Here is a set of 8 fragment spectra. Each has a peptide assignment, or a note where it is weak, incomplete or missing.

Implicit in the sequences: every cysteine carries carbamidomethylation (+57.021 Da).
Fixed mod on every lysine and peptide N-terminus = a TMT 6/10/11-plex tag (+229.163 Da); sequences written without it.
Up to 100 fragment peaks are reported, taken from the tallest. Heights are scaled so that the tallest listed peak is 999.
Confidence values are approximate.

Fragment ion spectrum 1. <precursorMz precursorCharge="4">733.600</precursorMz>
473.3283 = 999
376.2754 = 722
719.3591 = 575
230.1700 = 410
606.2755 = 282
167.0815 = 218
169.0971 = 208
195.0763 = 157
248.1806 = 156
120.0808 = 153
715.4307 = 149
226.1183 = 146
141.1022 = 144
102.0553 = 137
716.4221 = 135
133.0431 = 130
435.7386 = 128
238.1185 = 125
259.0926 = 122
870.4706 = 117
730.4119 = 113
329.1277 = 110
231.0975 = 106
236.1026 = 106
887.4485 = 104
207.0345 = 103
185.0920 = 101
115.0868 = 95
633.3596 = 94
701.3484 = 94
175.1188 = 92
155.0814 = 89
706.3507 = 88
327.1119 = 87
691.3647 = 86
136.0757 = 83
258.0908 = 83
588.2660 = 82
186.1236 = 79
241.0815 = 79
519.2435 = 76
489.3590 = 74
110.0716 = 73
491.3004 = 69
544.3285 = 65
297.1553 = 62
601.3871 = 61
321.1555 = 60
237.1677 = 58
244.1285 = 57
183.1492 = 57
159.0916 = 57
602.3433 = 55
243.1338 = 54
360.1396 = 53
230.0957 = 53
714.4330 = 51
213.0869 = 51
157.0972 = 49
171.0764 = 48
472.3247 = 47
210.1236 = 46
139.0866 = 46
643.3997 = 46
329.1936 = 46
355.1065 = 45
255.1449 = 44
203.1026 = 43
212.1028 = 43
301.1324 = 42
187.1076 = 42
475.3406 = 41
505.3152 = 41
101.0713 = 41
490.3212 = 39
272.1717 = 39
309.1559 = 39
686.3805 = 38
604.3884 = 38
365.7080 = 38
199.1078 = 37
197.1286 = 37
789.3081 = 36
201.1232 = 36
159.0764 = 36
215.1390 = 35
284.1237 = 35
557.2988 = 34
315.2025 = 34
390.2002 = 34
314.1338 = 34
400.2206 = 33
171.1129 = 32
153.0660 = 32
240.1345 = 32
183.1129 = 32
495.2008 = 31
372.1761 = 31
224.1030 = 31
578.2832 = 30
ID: unassigned
Precursor neutral mass: 2930.371 Da

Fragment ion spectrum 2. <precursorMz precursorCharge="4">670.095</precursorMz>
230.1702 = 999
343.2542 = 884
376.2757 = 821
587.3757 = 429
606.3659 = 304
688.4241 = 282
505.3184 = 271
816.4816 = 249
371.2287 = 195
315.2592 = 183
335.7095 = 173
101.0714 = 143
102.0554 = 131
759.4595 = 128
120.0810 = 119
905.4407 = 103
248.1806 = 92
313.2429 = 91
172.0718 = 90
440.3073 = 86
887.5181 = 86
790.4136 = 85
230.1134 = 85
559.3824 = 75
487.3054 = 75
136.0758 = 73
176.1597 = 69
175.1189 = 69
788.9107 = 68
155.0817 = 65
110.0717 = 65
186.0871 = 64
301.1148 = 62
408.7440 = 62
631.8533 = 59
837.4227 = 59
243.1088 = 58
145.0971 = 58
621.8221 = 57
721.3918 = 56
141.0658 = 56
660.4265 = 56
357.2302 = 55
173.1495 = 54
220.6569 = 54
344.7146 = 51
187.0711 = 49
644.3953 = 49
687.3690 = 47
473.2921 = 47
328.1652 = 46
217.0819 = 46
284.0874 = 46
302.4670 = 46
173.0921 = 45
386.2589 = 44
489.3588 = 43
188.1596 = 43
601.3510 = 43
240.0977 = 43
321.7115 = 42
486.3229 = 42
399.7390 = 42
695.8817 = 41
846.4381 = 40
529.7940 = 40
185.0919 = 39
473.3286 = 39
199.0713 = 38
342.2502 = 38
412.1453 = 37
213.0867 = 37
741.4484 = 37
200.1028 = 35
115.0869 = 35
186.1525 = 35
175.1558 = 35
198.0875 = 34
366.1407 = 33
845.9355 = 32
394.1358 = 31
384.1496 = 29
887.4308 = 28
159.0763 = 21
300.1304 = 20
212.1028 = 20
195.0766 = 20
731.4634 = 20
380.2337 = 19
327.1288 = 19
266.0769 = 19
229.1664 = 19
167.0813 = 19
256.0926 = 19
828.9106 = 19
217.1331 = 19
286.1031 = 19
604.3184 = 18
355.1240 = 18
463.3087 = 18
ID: unassigned
Precursor neutral mass: 2676.351 Da

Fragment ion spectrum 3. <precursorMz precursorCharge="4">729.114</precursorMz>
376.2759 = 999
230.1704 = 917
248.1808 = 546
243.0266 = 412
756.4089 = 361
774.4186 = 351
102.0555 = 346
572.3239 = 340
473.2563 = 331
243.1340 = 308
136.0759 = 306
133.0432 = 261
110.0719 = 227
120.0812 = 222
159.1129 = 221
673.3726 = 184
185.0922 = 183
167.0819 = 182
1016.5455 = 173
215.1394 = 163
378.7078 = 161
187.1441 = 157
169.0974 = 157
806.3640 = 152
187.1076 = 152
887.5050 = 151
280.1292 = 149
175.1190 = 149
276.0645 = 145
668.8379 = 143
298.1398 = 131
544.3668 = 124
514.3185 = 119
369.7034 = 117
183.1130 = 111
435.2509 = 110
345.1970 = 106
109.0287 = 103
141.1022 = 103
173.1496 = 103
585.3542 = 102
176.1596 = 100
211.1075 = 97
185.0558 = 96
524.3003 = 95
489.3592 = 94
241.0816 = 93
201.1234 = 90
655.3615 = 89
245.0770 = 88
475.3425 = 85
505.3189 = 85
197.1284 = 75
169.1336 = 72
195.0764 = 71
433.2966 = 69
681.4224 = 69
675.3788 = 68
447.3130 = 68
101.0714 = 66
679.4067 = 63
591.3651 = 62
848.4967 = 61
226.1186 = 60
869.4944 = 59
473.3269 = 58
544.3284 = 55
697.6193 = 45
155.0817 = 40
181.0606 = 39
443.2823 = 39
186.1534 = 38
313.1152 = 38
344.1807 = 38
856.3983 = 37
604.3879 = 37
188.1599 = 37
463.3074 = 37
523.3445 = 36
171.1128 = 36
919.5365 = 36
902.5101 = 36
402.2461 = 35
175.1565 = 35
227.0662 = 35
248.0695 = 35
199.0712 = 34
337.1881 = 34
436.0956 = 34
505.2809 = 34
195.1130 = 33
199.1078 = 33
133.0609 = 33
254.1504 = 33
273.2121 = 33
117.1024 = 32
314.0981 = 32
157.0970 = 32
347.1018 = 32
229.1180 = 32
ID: DQVTTLEVSVCDCEGAAGVCRK at M+1
Confidence in the match: secure, 99%
Other contenders: -
Elemental formula: C113[13C]8H204N32[15N]2O42S3 | Bonds covered: 13 of 21 | Protein's organism: Homo sapiens | Precursor neutral mass: 2912.427 Da (M+1 peak)
Fragment annotation: {"immonium Q": 101.0714, "immonium E": 102.0555, "immonium C(cam)": 133.0432, "cleaved tag": 230.1704, "int(TLE)": 344.1807, "b1": 345.1970, "int(CEG)": 347.1018, "y1": 376.2759, "int(CDC)": 436.0956, "b2": 473.2563, "y8^2": 524.3003, "a3": 544.3284, "b3": 572.3239, "b4-18": 655.3615, "y10^2": 668.8379, "b4": 673.3726, "y3-17": 675.3788, "b5-18": 756.4089, "b5": 774.4186, "y12^2": 806.3640, "y5": 848.4967, "b6-18": 869.4944, "b6": 887.5050, "y6-17": 902.5101, "y6": 919.5365, "b7": 1016.5455}

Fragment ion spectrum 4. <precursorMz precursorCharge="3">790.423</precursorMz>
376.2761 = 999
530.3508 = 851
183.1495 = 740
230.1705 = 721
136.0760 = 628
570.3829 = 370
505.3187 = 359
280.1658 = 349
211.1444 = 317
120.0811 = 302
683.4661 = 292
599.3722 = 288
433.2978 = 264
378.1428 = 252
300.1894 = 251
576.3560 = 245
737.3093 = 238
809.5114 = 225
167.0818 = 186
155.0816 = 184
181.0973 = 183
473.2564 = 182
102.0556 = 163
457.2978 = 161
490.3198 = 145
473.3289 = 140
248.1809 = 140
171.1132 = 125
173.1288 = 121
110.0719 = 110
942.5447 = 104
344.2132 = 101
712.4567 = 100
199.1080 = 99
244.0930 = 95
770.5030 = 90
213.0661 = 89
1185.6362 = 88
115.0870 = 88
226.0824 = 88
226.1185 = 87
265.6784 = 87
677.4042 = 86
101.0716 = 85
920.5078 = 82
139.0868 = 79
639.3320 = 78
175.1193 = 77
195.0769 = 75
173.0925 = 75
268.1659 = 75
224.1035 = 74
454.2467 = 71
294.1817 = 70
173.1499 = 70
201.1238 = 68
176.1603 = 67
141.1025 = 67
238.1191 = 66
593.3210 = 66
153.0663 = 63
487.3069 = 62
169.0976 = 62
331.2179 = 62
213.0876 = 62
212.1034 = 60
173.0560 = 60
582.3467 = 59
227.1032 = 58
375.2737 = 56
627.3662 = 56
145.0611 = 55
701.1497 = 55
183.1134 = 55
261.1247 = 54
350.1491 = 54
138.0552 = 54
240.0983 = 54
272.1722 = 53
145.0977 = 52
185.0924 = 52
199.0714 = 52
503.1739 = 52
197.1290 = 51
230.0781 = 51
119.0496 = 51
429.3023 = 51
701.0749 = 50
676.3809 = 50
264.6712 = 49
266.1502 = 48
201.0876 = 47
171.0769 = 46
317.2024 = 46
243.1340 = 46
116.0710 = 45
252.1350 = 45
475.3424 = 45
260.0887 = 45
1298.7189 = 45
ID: NLLLSGDNELYPLS[Phospho]PGK at M+1
Confidence in the match: secure, 99%
Other contenders: -
Elemental formula: C98[13C]8H173N22[15N]2O34P | Bonds covered: 12 of 16 | Protein's organism: Homo sapiens | Precursor neutral mass: 2368.247 Da (M+1 peak)
Fragment annotation: {"immonium E": 102.0556, "immonium Y": 136.0760, "cleaved tag": 230.1705, "int(SGD)": 260.0887, "y3^2": 265.6784, "y4-98^2": 300.1894, "b1": 344.2132, "y1": 376.2761, "int(PLS[Phospho])": 378.1428, "a2": 429.3023, "y2": 433.2978, "y6^2": 454.2467, "b2": 457.2978, "y3": 530.3508, "b3": 570.3829, "y4-98": 599.3722, "b4": 683.4661, "y5-98": 712.4567, "b5": 770.5030, "b6-18": 809.5114, "b7": 942.5447, "b9": 1185.6362, "b10": 1298.7189}

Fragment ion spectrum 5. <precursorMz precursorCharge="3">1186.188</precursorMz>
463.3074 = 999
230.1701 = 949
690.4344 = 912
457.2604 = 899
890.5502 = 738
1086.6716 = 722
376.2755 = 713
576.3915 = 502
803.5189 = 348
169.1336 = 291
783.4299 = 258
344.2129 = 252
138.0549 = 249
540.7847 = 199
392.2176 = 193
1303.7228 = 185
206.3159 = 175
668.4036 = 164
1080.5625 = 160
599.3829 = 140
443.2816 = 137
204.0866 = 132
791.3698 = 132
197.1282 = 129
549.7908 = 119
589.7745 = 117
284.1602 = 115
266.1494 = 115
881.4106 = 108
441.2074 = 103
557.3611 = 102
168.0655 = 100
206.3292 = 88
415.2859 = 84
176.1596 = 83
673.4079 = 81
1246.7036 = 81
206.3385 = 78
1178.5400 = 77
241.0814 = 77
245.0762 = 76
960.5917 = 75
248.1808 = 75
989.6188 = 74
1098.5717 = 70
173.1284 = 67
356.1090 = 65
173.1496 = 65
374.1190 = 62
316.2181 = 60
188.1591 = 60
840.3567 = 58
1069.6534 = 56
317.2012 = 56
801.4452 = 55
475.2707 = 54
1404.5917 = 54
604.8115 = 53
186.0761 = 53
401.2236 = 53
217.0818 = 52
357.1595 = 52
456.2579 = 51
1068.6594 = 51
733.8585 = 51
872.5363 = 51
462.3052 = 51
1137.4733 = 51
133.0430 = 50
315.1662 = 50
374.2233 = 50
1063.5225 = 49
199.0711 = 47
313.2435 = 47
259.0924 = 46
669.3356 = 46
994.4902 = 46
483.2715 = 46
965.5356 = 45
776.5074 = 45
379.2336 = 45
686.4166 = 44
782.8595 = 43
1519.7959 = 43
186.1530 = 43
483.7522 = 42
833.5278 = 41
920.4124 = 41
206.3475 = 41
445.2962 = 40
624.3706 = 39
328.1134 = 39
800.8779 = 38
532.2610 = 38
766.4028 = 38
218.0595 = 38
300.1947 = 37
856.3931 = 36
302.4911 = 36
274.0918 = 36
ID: no peptide assigned
Precursor neutral mass: 3555.542 Da

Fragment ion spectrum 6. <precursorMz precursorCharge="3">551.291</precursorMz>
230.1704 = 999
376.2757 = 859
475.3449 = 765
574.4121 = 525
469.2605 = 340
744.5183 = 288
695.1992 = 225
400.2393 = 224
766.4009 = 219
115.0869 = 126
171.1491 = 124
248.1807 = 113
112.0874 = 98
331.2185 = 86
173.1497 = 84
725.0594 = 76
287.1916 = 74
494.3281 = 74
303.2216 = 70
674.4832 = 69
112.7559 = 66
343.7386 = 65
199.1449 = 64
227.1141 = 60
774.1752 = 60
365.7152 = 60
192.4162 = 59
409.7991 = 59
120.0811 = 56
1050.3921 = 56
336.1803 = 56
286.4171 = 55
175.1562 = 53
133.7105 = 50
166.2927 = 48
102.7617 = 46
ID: TS[Phospho]S[Phospho]SRAVVVK
Confidence in the match: uncertain, 60%
Other contenders: TS[Phospho]SS[Phospho]RAVVVK (outside chance, 25%); TSS[Phospho]S[Phospho]RAVVVK (outside chance, 10%)
Protein's organism: Homo sapiens | Precursor neutral mass: 1650.851 Da
Fragment annotation for the leading candidate: {"immonium R-17": 112.0874, "int(VV-28)": 171.1491, "int(VV)": 199.1449, "cleaved tag": 230.1704, "a1": 303.2216, "b1": 331.2185, "y1": 376.2757, "b2-98": 400.2393, "y2": 475.3449, "y7^2": 494.3281, "y3": 574.4121, "y5": 744.5183}

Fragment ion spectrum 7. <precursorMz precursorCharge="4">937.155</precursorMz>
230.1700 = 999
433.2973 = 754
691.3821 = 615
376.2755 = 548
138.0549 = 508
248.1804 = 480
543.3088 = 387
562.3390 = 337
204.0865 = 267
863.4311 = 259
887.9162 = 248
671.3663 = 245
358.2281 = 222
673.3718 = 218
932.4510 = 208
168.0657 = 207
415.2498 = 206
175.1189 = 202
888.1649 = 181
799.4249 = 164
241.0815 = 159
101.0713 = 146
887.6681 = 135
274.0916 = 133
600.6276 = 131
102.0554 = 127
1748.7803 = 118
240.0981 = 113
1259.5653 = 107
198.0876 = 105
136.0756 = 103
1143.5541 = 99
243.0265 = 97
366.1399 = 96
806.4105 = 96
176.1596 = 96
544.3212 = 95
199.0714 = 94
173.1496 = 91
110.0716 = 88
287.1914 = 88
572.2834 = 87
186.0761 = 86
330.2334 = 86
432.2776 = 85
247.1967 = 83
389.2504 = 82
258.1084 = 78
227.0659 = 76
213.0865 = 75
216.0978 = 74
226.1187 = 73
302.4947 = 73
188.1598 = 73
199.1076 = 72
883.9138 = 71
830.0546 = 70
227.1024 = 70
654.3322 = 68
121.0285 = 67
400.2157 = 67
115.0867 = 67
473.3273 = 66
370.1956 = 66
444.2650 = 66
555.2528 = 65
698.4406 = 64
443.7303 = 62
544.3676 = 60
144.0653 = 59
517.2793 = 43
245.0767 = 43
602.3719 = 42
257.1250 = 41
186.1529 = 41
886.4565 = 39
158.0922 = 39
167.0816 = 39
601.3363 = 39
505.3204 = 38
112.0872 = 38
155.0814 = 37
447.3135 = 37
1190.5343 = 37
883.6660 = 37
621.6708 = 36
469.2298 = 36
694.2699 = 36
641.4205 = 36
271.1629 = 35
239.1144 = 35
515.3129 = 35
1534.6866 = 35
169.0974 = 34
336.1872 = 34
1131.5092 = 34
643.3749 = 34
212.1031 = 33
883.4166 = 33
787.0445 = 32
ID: GAGQQQSQEMMEVDRRVES[Phospho]EES[Phospho]GDEEGK at M+2
Confidence in the match: secure, 99%
Other contenders: -
Elemental formula: C137[13C]8H239N41[15N]2O64P2S2 | Bonds covered: 16 of 27 | Protein's organism: Homo sapiens | Precursor neutral mass: 3744.591 Da (M+2 peak)
Fragment annotation: {"immonium Q": 101.0713, "immonium E": 102.0554, "immonium R-17": 112.0872, "cleaved tag": 230.1700, "int(AGQ)": 257.1250, "b1": 287.1914, "a2": 330.2334, "b2": 358.2281, "y1": 376.2755, "b3": 415.2498, "y2": 433.2973, "a4": 515.3129, "b4": 543.3088, "y3-18": 544.3212, "y3": 562.3390, "a5": 643.3749, "b5": 671.3663, "y4-18": 673.3718, "y4": 691.3821, "b6": 799.4249, "y5": 806.4105, "y6": 863.4311, "b7": 886.4565, "y7-98": 932.4510, "b9": 1143.5541, "y9-98": 1190.5343, "b12": 1534.6866, "b14": 1748.7803}

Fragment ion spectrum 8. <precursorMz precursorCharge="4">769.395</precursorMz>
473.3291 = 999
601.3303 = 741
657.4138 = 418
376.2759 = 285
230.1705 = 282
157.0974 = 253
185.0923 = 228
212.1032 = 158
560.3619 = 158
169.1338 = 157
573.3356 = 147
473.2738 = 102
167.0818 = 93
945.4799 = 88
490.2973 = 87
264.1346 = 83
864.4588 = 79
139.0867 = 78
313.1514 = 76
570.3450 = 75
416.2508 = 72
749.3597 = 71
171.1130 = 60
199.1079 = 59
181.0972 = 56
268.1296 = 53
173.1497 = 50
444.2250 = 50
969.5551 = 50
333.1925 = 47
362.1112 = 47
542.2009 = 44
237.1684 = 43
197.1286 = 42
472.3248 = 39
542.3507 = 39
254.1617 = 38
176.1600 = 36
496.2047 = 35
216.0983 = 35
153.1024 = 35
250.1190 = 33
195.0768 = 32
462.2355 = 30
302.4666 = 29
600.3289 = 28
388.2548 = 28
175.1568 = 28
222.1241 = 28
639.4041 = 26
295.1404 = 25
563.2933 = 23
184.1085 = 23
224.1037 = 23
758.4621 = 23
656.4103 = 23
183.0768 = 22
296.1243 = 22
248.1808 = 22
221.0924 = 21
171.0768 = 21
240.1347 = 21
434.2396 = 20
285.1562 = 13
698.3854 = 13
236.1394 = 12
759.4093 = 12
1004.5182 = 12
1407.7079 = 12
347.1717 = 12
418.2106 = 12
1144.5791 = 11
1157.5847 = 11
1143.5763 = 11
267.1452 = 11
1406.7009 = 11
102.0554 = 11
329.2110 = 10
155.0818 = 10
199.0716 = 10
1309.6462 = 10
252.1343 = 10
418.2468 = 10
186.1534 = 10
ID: no confident match
Precursor neutral mass: 3073.551 Da

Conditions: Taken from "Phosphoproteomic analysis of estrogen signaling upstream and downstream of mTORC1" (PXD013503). The sample was obtained from Homo sapiens. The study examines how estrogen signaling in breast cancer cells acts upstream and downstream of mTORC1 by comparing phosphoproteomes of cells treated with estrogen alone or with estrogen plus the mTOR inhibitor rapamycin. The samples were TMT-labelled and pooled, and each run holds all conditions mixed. Cells digested with trypsin, TMT-labelled, phosphopeptide-enriched and fractionated; LC-MS/MS on a Q Exactive. Data acquired on Q Exactive.